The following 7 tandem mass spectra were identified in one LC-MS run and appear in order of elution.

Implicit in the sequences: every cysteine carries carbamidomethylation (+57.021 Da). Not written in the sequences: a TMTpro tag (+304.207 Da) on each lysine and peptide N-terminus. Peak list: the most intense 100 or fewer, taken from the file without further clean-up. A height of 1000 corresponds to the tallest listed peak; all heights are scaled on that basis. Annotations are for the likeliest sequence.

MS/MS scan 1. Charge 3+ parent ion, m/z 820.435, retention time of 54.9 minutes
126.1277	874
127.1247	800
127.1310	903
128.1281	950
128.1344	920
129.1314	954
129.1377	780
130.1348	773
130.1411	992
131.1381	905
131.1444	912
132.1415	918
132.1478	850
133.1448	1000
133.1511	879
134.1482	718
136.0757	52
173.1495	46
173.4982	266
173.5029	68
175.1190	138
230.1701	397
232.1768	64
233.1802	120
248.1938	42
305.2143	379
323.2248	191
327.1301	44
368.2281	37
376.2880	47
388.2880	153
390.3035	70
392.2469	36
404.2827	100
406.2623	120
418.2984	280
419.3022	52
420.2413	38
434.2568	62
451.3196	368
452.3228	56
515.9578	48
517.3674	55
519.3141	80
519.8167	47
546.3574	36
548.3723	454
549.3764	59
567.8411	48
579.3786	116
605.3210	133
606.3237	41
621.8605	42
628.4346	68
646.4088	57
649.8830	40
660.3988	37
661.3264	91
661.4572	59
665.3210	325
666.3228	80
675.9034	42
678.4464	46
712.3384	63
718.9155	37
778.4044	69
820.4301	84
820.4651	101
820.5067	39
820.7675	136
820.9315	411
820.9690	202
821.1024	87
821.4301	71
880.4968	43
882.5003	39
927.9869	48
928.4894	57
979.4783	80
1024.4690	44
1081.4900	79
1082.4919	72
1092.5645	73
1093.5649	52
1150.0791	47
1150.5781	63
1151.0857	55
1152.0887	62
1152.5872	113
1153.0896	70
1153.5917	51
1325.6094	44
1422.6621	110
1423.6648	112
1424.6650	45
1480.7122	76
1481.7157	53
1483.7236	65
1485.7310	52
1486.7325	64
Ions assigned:
175.1190: y1
665.3210: y7
1024.4690: y10
1081.4900: y11
1325.6094: y13
1422.6621: y14
927.9869: y15(2+)
605.3210: b3
519.3141: b4(2+)
567.8411: b5(2+)
820.4301: prec(3+)
305.2143: tag ion
126.1277: reporter ion
127.1247: reporter ion
127.1310: reporter ion
128.1281: reporter ion
128.1344: reporter ion
129.1314: reporter ion
129.1377: reporter ion
130.1348: reporter ion
130.1411: reporter ion
131.1381: reporter ion
131.1444: reporter ion
132.1415: reporter ion
132.1478: reporter ion
133.1448: reporter ion
133.1511: reporter ion
134.1482: reporter ion
519.8167: b4(2+) 13C
606.3237: b3 13C
666.3228: y7 13C
820.7675: prec(3+) 13C
821.1024: prec(3+) 13C2
821.4301: prec(3+) 13C3
928.4894: y15(2+) 13C
1082.4919: y11 13C
1423.6648: y14 13C
1424.6650: y14 13C2
Proposed sequence: GQDKPPFGPFDSGASTSR (almost certain, 99%)
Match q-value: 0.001

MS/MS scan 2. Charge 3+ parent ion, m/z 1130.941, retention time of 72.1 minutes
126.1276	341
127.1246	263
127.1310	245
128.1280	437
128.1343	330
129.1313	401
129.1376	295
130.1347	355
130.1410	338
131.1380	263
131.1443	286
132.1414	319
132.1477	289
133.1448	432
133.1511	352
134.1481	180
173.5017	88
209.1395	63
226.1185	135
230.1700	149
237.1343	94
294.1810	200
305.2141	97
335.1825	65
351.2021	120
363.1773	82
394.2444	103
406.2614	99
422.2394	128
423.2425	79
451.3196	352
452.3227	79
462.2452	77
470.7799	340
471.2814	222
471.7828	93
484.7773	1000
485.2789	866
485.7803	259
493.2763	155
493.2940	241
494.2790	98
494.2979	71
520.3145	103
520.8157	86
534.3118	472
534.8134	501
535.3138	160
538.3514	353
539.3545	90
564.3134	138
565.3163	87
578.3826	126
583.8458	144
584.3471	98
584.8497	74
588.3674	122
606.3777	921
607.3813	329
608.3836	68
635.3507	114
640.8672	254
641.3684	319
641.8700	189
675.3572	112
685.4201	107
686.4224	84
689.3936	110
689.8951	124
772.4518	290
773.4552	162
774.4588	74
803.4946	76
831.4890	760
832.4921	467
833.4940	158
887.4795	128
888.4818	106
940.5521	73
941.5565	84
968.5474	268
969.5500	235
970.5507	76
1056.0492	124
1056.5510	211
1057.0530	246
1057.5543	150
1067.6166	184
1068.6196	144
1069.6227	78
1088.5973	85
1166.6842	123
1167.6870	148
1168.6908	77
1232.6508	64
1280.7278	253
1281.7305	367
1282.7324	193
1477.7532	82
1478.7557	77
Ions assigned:
451.3196: y1
538.3514: y2
685.4201: y3
772.4518: y4
887.4795: y5
1056.0492: y20(2+)
406.2614: b1
493.2940: b2
606.3777: b3
831.4890: b5
968.5474: b6
484.7773: b6(2+)
1067.6166: b7
534.3118: b7(2+)
1166.6842: b8
583.8458: b8(2+)
1280.7278: b9
640.8672: b9(2+)
689.3936: b10(2+)
588.3674: b3-18
578.3826: a3
803.4946: a5
940.5521: a6
209.1395: HV-28 internal
226.1185: PQ internal
237.1343: HV internal
294.1810: PPV internal
351.2021: PPVG internal
363.1773: PQH internal
422.2394: PPVGA internal
462.2452: PQHV internal
493.2763: PPVGAA internal
675.3572: PQHVVN internal
305.2141: tag ion
126.1276: reporter ion
127.1246: reporter ion
127.1310: reporter ion
128.1280: reporter ion
128.1343: reporter ion
129.1313: reporter ion
129.1376: reporter ion
130.1347: reporter ion
130.1410: reporter ion
131.1380: reporter ion
131.1443: reporter ion
132.1414: reporter ion
132.1477: reporter ion
133.1448: reporter ion
133.1511: reporter ion
134.1481: reporter ion
423.2425: PPVGA internal 13C
452.3227: y1 13C
485.2789: b6(2+) 13C
485.7803: b6(2+) 13C2
494.2790: PPVGAA internal 13C
494.2979: b2 13C
534.8134: b7(2+) 13C
535.3138: b7(2+) 13C2
539.3545: y2 13C
584.3471: b8(2+) 13C
584.8497: b8(2+) 13C2
607.3813: b3 13C
608.3836: b3 13C2
641.3684: b9(2+) 13C
641.8700: b9(2+) 13C2
686.4224: y3 13C
689.8951: b10(2+) 13C
773.4552: y4 13C
774.4588: y4 13C2
832.4921: b5 13C
833.4940: b5 13C2
888.4818: y5 13C
941.5565: a6 13C
969.5500: b6 13C
970.5507: b6 13C2
1056.5510: y20(2+) 13C
1057.0530: y20(2+) 13C2
1057.5543: y20(2+) 13C3
1068.6196: b7 13C
1069.6227: b7 13C2
1167.6870: b8 13C
1168.6908: b8 13C2
1281.7305: b9 13C
1282.7324: b9 13C2
Proposed sequence: TSLPQHVVNPPVGAAAAGTSGSSLDSFSK (almost certain, 99%)
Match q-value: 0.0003
Source protein: Proline-rich transmembrane protein 3 (Prrt3, D3ZWQ0)
Residues: 878-906

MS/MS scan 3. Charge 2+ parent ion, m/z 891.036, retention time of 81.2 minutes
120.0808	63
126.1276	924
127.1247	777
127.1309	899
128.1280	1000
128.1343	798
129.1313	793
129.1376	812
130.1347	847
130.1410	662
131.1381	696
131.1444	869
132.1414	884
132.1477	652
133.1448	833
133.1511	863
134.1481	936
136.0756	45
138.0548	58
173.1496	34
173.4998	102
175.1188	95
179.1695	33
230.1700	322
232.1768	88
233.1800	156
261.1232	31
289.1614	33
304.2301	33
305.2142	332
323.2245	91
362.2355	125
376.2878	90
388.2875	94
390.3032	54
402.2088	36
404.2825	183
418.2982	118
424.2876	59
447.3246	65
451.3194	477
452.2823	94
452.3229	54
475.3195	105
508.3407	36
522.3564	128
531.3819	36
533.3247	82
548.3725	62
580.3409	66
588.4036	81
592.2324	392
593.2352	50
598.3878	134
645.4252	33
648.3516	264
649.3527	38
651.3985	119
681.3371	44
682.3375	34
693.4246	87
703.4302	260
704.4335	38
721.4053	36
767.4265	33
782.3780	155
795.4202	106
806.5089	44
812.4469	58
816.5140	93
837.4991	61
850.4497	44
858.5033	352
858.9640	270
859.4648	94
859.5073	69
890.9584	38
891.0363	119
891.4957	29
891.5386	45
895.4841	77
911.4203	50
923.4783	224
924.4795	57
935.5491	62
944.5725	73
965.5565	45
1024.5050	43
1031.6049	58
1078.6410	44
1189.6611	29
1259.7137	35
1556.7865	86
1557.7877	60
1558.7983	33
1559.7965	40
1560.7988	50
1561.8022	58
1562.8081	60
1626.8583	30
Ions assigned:
451.3194: y1
522.3564: y2
651.3985: y3
837.4991: y5
965.5565: y6
1078.6410: y7
362.2355: b1
475.3195: b2
588.4036: b3
703.4302: b4
816.5140: b5
944.5725: b6
1031.6049: b7
1259.7137: b9
447.3246: a2
891.0363: prec(2+)
305.2142: tag ion
126.1276: reporter ion
127.1247: reporter ion
127.1309: reporter ion
128.1280: reporter ion
128.1343: reporter ion
129.1313: reporter ion
129.1376: reporter ion
130.1347: reporter ion
130.1410: reporter ion
131.1381: reporter ion
131.1444: reporter ion
132.1414: reporter ion
132.1477: reporter ion
133.1448: reporter ion
133.1511: reporter ion
134.1481: reporter ion
452.3229: y1 13C
704.4335: b4 13C
891.5386: prec(2+) 13C
Proposed sequence: GILDIQSVEAK (almost certain, 99%)
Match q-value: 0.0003
Source protein: Small VCP/p97-interacting protein (Svip, P0C0A9)
Residues: 40-50

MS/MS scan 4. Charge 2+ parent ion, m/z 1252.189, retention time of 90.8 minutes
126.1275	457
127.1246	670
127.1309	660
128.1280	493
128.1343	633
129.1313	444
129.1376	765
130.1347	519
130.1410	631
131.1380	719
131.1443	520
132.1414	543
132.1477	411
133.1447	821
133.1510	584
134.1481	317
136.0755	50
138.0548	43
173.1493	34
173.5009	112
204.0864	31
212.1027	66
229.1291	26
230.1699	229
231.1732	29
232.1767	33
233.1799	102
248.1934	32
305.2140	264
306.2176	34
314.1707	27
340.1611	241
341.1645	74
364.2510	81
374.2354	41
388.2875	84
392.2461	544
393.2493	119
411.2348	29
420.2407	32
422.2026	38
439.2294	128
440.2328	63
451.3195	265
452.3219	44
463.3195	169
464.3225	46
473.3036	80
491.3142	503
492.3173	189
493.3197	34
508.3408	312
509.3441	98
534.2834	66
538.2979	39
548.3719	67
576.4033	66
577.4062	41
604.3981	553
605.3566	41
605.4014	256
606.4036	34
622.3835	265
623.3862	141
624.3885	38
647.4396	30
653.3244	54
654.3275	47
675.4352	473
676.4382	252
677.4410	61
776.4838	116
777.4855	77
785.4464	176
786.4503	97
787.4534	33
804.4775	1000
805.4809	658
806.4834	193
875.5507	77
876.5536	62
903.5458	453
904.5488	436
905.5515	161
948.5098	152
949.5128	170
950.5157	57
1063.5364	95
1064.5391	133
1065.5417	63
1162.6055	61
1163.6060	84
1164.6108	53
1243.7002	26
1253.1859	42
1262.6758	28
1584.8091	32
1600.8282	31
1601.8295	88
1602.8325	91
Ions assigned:
451.3195: y1
508.3408: y2
622.3835: y3
785.4464: y4
948.5098: y5
1063.5364: y6
1162.6055: y7
1600.8282: y11
392.2461: b1
491.3142: b2
604.3981: b3
675.4352: b4
804.4775: b5
903.5458: b6
605.3566: y3-17
473.3036: b2-18
364.2510: a1
463.3195: a2
576.4033: a3
647.4396: a4
776.4838: a5
875.5507: a6
212.1027: PN internal
314.1707: LAE internal
340.1611: PNQ internal
439.2294: VPNQ internal
538.2979: PNQVV internal
653.3244: PNQVVD internal
136.0755: imm Y
305.2140: tag ion
126.1275: reporter ion
127.1246: reporter ion
127.1309: reporter ion
128.1280: reporter ion
128.1343: reporter ion
129.1313: reporter ion
129.1376: reporter ion
130.1347: reporter ion
130.1410: reporter ion
131.1380: reporter ion
131.1443: reporter ion
132.1414: reporter ion
132.1477: reporter ion
133.1447: reporter ion
133.1510: reporter ion
134.1481: reporter ion
306.2176: tag ion 13C
341.1645: PNQ internal 13C
393.2493: b1 13C
440.2328: VPNQ internal 13C
452.3219: y1 13C
464.3225: a2 13C
492.3173: b2 13C
493.3197: b2 13C2
509.3441: y2 13C
577.4062: a3 13C
605.4014: b3 13C
606.4036: b3 13C2
623.3862: y3 13C
624.3885: y3 13C2
654.3275: PNQVVD internal 13C
676.4382: b4 13C
677.4410: b4 13C2
777.4855: a5 13C
786.4503: y4 13C
787.4534: y4 13C2
805.4809: b5 13C
806.4834: b5 13C2
876.5536: a6 13C
904.5488: b6 13C
905.5515: b6 13C2
949.5128: y5 13C
950.5157: y5 13C2
1163.6060: y7 13C
1164.6108: y7 13C2
Proposed sequence: SVLAEVPNQVVDYYNGK (almost certain, 99%)
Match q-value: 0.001
Source protein: Copine 4 (Cpne4, A0ABK0LVU1)
Residues: 540-556

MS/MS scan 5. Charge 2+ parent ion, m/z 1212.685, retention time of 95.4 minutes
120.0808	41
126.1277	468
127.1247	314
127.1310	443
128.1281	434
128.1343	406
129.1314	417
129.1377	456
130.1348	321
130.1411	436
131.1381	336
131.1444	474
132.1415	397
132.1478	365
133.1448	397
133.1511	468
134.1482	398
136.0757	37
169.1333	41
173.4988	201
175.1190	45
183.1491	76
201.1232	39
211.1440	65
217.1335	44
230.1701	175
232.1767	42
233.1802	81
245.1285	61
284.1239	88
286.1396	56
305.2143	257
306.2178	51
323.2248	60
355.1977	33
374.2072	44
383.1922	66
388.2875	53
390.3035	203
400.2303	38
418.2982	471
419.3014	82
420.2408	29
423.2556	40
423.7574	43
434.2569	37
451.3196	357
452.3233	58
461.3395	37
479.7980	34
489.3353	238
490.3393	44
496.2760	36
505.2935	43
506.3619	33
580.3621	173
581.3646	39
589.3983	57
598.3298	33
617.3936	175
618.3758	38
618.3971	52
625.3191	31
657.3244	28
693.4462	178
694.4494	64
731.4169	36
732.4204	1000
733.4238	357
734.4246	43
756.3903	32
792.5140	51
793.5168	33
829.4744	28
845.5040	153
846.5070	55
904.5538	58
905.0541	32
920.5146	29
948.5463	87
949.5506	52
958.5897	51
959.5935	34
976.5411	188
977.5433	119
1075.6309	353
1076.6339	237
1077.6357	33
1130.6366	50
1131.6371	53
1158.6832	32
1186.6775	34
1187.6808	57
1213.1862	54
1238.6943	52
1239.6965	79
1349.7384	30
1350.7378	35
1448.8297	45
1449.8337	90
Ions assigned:
451.3196: y1
580.3621: y2
693.4462: y3
792.5140: y4
1075.6309: y7
1238.6943: y8
1448.8297: y10
418.2982: b1
489.3353: b2
617.3936: b3
732.4204: b4
829.4744: b5
976.5411: b6
1186.6775: b8
1349.7384: b9
390.3035: a1
461.3395: a2
589.3983: a3
948.5463: a6
1158.6832: a8
183.1491: PL-28 internal
211.1440: PL internal
217.1335: PF-28 internal
245.1285: PF internal
284.1239: PGE internal
286.1396: GEV internal
374.2072: PLY internal
383.1922: PGEV internal
496.2760: PGEVL internal
625.3191: PGEVLE internal
657.3244: PLYPGE internal
120.0808: imm F
136.0757: imm Y
305.2143: tag ion
126.1277: reporter ion
127.1247: reporter ion
127.1310: reporter ion
128.1281: reporter ion
128.1343: reporter ion
129.1314: reporter ion
129.1377: reporter ion
130.1348: reporter ion
130.1411: reporter ion
131.1381: reporter ion
131.1444: reporter ion
132.1415: reporter ion
132.1478: reporter ion
133.1448: reporter ion
133.1511: reporter ion
134.1482: reporter ion
306.2178: tag ion 13C
419.3014: b1 13C
452.3233: y1 13C
490.3393: b2 13C
581.3646: y2 13C
618.3971: b3 13C
694.4494: y3 13C
733.4238: b4 13C
734.4246: b4 13C2
793.5168: y4 13C
949.5506: a6 13C
977.5433: b6 13C
1076.6339: y7 13C
1077.6357: y7 13C2
1239.6965: y8 13C
1350.7378: b9 13C
Proposed sequence: LAQDPFPLYPGEVLEK (almost certain, 99%)
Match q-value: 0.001
Source protein: Major vault protein (Mvp, Q62667)
Residues: 92-107

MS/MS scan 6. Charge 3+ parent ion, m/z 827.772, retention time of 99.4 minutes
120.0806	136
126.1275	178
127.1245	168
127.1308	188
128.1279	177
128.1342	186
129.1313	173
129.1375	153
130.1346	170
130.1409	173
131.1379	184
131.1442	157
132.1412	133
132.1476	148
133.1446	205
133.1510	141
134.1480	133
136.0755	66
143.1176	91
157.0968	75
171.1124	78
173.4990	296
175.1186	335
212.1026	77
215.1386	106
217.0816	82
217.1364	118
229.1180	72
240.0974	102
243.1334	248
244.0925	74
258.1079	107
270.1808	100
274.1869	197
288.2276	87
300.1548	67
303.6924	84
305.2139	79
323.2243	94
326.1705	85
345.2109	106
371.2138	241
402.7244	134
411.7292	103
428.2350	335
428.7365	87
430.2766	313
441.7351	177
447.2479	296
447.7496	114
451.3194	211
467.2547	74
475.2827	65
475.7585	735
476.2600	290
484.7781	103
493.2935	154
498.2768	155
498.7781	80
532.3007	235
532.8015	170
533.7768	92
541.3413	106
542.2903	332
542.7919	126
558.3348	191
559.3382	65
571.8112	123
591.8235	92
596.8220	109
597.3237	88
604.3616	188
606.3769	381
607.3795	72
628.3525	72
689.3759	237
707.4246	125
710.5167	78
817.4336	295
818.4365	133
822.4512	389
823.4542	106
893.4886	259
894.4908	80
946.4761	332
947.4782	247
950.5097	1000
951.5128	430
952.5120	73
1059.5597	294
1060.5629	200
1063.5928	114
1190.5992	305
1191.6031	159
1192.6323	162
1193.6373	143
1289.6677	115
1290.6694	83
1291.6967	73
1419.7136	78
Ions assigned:
175.1186: y1
274.1869: y2
430.2766: y4
558.3348: y5
689.3759: y6
817.4336: y7
946.4761: y8
1059.5597: y9
1190.5992: y10
1289.6677: y11
493.2935: b2
606.3769: b3
707.4246: b4
822.4512: b5
893.4886: b6
950.5097: b7
1063.5928: b8
1192.6323: b9
1291.6967: b10
475.2827: b2-18
143.1176: GL-28 internal
157.0968: GV internal
171.1124: GL internal
215.1386: TI internal
217.0816: TD internal
229.1180: EV internal
240.0974: EQ-18 internal
243.1334: LE internal
244.0925: DAG internal
258.1079: EQ internal
300.1548: GLE internal
305.2139: tag ion
126.1275: reporter ion
127.1245: reporter ion
127.1308: reporter ion
128.1279: reporter ion
128.1342: reporter ion
129.1313: reporter ion
129.1375: reporter ion
130.1346: reporter ion
130.1409: reporter ion
131.1379: reporter ion
131.1442: reporter ion
132.1412: reporter ion
132.1476: reporter ion
133.1446: reporter ion
133.1510: reporter ion
134.1480: reporter ion
559.3382: y5 13C
607.3795: b3 13C
818.4365: y7 13C
823.4542: b5 13C
894.4908: b6 13C
947.4782: y8 13C
951.5128: b7 13C
952.5120: b7 13C2
1060.5629: y9 13C
1191.6031: y10 13C
1193.6373: b9 13C
1290.6694: y11 13C
Proposed sequence: STITDAGLEVMLEQMQGVVR (almost certain, 99%)
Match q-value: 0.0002
Source protein: F-box/LRR-repeat protein 16 (Fbxl16, Q5MJ12)
Residues: 203-222

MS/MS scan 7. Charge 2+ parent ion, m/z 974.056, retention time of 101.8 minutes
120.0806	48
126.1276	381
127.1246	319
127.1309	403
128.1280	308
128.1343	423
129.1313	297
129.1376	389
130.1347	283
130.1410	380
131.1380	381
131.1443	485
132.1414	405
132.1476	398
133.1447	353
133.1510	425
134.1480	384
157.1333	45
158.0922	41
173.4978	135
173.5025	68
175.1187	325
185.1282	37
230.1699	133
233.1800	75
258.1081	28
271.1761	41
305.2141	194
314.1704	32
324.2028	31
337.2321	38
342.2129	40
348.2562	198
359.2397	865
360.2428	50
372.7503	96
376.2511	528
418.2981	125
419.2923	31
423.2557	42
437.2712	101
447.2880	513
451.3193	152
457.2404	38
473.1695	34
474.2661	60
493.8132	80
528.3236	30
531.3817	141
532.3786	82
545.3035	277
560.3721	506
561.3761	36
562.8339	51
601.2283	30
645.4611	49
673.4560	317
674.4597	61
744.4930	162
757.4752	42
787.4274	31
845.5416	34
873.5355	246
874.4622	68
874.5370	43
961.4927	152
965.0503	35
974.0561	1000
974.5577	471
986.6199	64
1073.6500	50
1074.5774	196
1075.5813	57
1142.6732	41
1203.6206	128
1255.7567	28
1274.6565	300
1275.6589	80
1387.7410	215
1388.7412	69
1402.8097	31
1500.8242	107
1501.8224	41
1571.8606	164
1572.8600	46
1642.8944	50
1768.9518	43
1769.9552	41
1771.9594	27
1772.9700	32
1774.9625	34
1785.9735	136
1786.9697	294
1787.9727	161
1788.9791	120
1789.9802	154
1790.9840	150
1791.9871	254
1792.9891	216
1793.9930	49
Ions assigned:
175.1187: y1
359.2397: y3
474.2661: y4
545.3035: y5
787.4274: y7
874.4622: y8
961.4927: y9
1074.5774: y10
1203.6206: y11
1274.6565: y12
1387.7410: y13
1500.8242: y14
1571.8606: y15
376.2511: b1
447.2880: b2
560.3721: b3
673.4560: b4
744.4930: b5
873.5355: b6
986.6199: b7
1073.6500: b8
1402.8097: b11
158.0922: y1-17
271.1761: y2-17
342.2129: y3-17
457.2404: y4-17
1142.6732: b9-18
1255.7567: b10-18
348.2562: a1
419.2923: a2
532.3786: a3
645.4611: a4
845.5416: a6
965.0503: prec-18(2+)
974.0561: prec(2+)
157.1333: AL-28 internal
185.1282: AL internal
258.1081: ADA internal
314.1704: LAE internal
305.2141: tag ion
126.1276: reporter ion
127.1246: reporter ion
127.1309: reporter ion
128.1280: reporter ion
128.1343: reporter ion
129.1313: reporter ion
129.1376: reporter ion
130.1347: reporter ion
130.1410: reporter ion
131.1380: reporter ion
131.1443: reporter ion
132.1414: reporter ion
132.1476: reporter ion
133.1447: reporter ion
133.1510: reporter ion
134.1480: reporter ion
360.2428: y3 13C
561.3761: b3 13C
674.4597: b4 13C
874.5370: b6 13C
974.5577: prec(2+) 13C
1075.5813: y10 13C
1275.6589: y12 13C
1388.7412: y13 13C
1501.8224: y14 13C
1572.8600: y15 13C
Proposed sequence: AALLAELSSLEADALR (almost certain, 99%)
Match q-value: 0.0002

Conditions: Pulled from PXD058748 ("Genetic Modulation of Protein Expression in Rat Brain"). The sample derives from Rattus norvegicus. The sample: material: whole brain. Cleaved with trypsin. Mass spectrometer Orbitrap Fusion, fragmentation HCD.